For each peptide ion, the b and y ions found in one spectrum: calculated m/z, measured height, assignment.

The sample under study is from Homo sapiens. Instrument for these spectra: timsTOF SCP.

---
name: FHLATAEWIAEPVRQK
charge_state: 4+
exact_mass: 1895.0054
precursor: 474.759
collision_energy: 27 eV
mz_array: [285.1346, 314.2005, 398.2187, 414.2403, 431.2725, 469.2558, 470.7823, 570.3035, 627.3937, 641.3406, 714.3857, 756.4363, 770.3832, 827.4734, 940.5574]
intensity_array: [508, 404, 377, 666, 617, 262, 999, 49, 524, 524, 49, 546, 491, 262, 557]
label: ["b2", "y5++", "b3", "y7++", "y3", "b4", "y8++", "b5", "y5", "b6", "y12++", "y6", "b7", "y7", "y8"]

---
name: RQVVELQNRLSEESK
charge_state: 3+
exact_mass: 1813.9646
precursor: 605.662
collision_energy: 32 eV
mz_array: [363.1874, 483.3038, 492.2300, 602.3200, 612.3464, 662.3782, 692.3461, 725.4305, 726.8995, 765.9097, 791.4208, 834.9368, 848.4472, 853.4890]
intensity_array: [386, 992, 400, 765, 331, 834, 331, 661, 744, 475, 551, 999, 234, 730]
label: ["y3", "b4", "y4", "y10++", "b5", "b11++", "y6", "b6", "b12++", "y13++", "b13++", "b14++", "y7", "b7"]

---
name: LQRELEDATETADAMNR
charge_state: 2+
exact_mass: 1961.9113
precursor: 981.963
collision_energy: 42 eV
mz_array: [420.2024, 769.4203, 884.4472, 1056.5320, 1079.4786]
intensity_array: [785, 336, 999, 69, 450]
label: ["y3", "b6", "b7", "b9", "y10"]

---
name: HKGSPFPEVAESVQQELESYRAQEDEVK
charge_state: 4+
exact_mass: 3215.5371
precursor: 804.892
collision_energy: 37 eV
mz_array: [266.1612, 440.7192, 590.2933, 619.2933, 654.3358, 811.4021, 862.4103, 875.9234, 926.4396, 932.4654, 975.9738, 1019.4898, 1084.0111, 1119.5297]
intensity_array: [560, 705, 544, 516, 494, 416, 394, 466, 466, 727, 350, 522, 999, 366]
label: ["b2", "b8++", "b11++", "y5", "b6", "b15++", "y14++", "b16++", "y15++", "b17++", "y16++", "y17++", "y18++", "y19++"]

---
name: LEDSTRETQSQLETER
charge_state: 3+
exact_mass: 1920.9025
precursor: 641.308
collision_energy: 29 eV
mz_array: [358.1609, 388.2009, 405.2092, 431.7169, 445.1929, 495.7462, 530.7489, 534.2518, 546.2406, 546.2700, 574.2650, 638.2942, 647.3359, 739.3657, 775.3945, 782.8817, 840.3952, 862.4265, 904.9165, 932.4319, 990.4850, 1060.4906, 1147.5226]
intensity_array: [338, 578, 299, 529, 407, 676, 475, 705, 470, 450, 514, 607, 999, 401, 416, 676, 407, 353, 387, 431, 279, 358, 284]
label: ["b3", "y6++", "y3", "y7++", "b4", "y8++", "b9++", "y4", "b5", "y9++", "b10++", "b11++", "y5", "y12++", "y6", "y13++", "y14++", "y7", "y15++", "b8", "y8", "b9", "b10"]

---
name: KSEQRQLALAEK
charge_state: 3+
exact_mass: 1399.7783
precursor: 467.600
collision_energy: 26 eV
mz_array: [276.1554, 347.1925, 460.2766, 471.2618, 527.8038, 528.8116, 531.3137, 563.3224, 593.3329, 627.8437, 636.8489, 644.3978, 772.4564, 941.5163]
intensity_array: [404, 404, 91, 695, 652, 504, 452, 621, 400, 404, 999, 291, 365, 417]
label: ["y2", "y3", "y4", "b8++", "b9++", "y9++", "y5", "b10++", "y10++", "b11++", "y11++", "y6", "y7", "b8"]

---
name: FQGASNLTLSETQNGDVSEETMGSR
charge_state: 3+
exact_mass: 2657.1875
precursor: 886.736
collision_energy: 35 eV
mz_array: [276.1339, 276.1343, 319.1725, 333.1557, 404.1928, 448.6925, 450.2129, 498.2267, 551.2606, 605.2678, 641.2724, 680.3032, 705.3017, 718.3519, 755.8256, 809.3458, 819.3995, 820.3469, 863.8629, 896.3778, 932.4836, 970.9287, 995.4462, 1110.4731, 1128.0083, 1167.4946, 1281.5376, 1510.6438]
intensity_array: [356, 369, 796, 369, 999, 815, 617, 636, 713, 344, 687, 744, 573, 407, 725, 547, 484, 630, 636, 541, 375, 516, 592, 592, 859, 452, 433, 248]
label: ["y5++", "b2", "y3", "b3", "b4", "y8++", "y4", "y9++", "y5", "b6", "y12++", "y6", "y13++", "b7", "y14++", "y7", "b8", "y15++", "y16++", "y8", "b9", "y18++", "y9", "y10", "y21++", "y11", "y12", "y14"]

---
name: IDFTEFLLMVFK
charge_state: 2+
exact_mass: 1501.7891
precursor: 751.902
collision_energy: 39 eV
mz_array: [229.1183, 294.1812, 376.1867, 393.2496, 477.2344, 524.2901, 606.2770, 637.3742, 750.4583, 753.3454, 866.4294, 897.5267, 979.5135, 1026.5692, 1127.6169, 1274.6853, 1389.7123]
intensity_array: [999, 653, 380, 524, 787, 837, 541, 776, 558, 346, 430, 480, 173, 519, 234, 307, 346]
label: ["b2", "y2", "b3", "y3", "b4", "y4", "b5", "y5", "y6", "b6", "b7", "y7", "b8", "y8", "y9", "y10", "y11"]

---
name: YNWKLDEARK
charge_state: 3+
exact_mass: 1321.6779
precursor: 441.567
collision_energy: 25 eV
mz_array: [374.2510, 430.2534, 464.1928, 503.2936, 523.2931, 580.3146, 618.3206, 731.4046, 859.4996]
intensity_array: [367, 525, 235, 529, 901, 999, 525, 427, 427]
label: ["y3", "y7++", "b3", "y4", "y8++", "y9++", "y5", "y6", "y7"]

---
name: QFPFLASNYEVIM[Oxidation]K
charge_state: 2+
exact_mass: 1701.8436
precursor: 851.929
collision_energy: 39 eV
mz_array: [373.1870, 407.2323, 635.3433, 704.3766, 798.4066, 912.4495, 999.4816, 1070.5187, 1183.6028, 1427.7239]
intensity_array: [950, 841, 959, 692, 999, 406, 228, 129, 712, 682]
label: ["b3", "y3", "y5", "b6", "y6", "y7", "y8", "y9", "y10", "y12"]

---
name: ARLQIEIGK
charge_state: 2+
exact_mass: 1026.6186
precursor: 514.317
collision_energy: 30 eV
mz_array: [317.2183, 341.2296, 446.2609, 469.2881, 559.3450, 582.3722, 687.4036, 711.4148, 800.4876, 824.4988, 881.5203]
intensity_array: [176, 469, 210, 432, 187, 553, 242, 999, 308, 371, 268]
label: ["y3", "b3", "y4", "b4", "y5", "b5", "y6", "b6", "y7", "b7", "b8"]

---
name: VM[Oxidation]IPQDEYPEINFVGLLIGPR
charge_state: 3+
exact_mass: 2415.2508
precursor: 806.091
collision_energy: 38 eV
mz_array: [247.1111, 272.1717, 329.1932, 360.1952, 442.2773, 555.3613, 585.3065, 668.4454, 700.3334, 712.9166, 725.4669, 794.4483, 824.5353, 829.3760, 971.6036, 992.4393, 1029.0387, 1085.6466, 1218.5347]
intensity_array: [244, 31, 324, 303, 223, 380, 296, 299, 299, 602, 999, 355, 219, 366, 219, 512, 501, 157, 157]
label: ["b2", "y2", "y3", "b3", "y4", "y5", "b5", "y6", "b6", "y13++", "y7", "y14++", "y8", "b7", "y9", "b8", "y18++", "y10", "b10"]